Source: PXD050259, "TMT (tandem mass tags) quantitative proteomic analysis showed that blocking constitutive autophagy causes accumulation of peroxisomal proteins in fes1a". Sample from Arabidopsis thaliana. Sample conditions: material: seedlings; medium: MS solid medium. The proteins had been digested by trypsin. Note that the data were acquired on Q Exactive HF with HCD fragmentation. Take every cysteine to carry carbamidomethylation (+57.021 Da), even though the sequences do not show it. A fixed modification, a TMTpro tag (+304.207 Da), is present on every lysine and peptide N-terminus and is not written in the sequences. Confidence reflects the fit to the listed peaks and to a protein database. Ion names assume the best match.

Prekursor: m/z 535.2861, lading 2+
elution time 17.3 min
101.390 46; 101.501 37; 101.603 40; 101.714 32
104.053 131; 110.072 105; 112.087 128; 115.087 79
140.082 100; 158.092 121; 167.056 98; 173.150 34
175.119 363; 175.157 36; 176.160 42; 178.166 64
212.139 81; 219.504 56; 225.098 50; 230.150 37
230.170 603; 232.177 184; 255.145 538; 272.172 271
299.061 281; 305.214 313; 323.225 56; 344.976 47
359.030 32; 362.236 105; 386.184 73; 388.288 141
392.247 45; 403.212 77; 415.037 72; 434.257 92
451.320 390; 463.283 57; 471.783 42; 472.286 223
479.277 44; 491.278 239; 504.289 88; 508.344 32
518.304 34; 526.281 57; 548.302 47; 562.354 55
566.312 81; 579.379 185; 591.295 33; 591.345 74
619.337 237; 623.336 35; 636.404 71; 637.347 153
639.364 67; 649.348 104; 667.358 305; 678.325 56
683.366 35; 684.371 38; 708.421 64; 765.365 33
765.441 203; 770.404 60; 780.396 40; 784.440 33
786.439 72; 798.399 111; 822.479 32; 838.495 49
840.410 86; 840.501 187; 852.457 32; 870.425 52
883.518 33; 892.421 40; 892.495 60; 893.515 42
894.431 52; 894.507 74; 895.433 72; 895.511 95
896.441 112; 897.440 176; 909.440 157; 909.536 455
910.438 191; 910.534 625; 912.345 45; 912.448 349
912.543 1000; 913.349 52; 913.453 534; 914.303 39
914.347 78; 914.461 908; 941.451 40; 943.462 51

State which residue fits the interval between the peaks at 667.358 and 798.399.
A gap of 131.041 fits methionine (M), residue mass 131.040.

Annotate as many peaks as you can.
imm(M) = 104.053 | imm(R-NH3) = 112.087 | y1-NH3 = 158.092 | y1 = 175.119 | y2-NH3 = 255.145 | y2 = 272.172 | intact tag = 305.214 | y3-NH3 = 386.184 | b1 = 392.247 | y3 = 403.212 | b2 = 479.277 | precursor-H2O++ = 526.281 | b3-H2O = 548.302 | b3 = 566.312 | y5 = 591.295 | a4 = 639.364 | b4-H2O = 649.348 | b4 = 667.358 | y6 = 678.325 | a5 = 770.404 | b5 = 798.399

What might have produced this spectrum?
SSSTMPR [99%]